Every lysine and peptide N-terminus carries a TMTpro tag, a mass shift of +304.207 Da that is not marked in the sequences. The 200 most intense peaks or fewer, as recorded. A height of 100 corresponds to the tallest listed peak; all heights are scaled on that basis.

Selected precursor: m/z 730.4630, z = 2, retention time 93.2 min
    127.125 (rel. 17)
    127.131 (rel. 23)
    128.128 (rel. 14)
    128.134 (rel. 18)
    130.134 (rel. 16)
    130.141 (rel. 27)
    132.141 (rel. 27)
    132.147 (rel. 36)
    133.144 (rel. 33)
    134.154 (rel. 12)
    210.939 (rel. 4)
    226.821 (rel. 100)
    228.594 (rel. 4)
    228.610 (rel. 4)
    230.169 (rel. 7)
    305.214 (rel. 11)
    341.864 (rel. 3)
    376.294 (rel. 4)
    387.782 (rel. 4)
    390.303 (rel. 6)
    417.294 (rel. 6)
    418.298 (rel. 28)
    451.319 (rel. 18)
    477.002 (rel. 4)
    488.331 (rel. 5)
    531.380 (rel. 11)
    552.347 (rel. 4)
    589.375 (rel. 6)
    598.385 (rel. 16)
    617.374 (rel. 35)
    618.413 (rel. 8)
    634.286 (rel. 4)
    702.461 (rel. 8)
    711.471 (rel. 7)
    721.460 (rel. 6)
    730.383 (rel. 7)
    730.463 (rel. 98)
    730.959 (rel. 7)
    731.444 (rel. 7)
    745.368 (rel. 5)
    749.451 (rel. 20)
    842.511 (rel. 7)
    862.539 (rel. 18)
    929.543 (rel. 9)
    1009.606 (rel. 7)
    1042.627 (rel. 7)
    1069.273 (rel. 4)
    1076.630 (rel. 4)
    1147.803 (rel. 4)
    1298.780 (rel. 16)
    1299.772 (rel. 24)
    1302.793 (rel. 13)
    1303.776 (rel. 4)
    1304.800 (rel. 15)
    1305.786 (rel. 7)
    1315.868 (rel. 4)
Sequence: LLSMIFK - near certain, 99%
Molecular formula: C57[13C]14H120N10[15N]4O15S
Precursor mass error: -1.0 ppm
Matched intensity: 61%
Bond coverage: 6 of 6
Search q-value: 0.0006
Protein match: Putative dehydrogenase (Bd3160, Q6MIJ6)
Residues: 517-523
Species: Bdellovibrio bacteriovorus
Precursor neutral mass: 1458.911 Da
Matched peaks:
730.463 → precursor^2+
132.147 → tag reporter
133.144 → tag reporter
418.298 → b1
132.141 → tag reporter
130.141 → tag reporter
127.131 → tag reporter
749.451 → b4
862.539 → b5
451.319 → y1
128.134 → tag reporter
127.125 → tag reporter
598.385 → y2
130.134 → tag reporter
128.128 → tag reporter
134.154 → tag reporter
305.214 → intact tag
531.380 → b2
929.543 → y5
618.413 → b3
842.511 → y4
730.959 → precursor^2+ isotope
1009.606 → b6
711.471 → y3
1042.627 → y6
721.460 → precursor-18^2+
390.303 → a1

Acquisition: In terms of species, the sample is from Bdellovibrio bacteriovorus HD100. Proteins were subjected to digestion with trypsin. Note that the instrument was Orbitrap Fusion Lumos.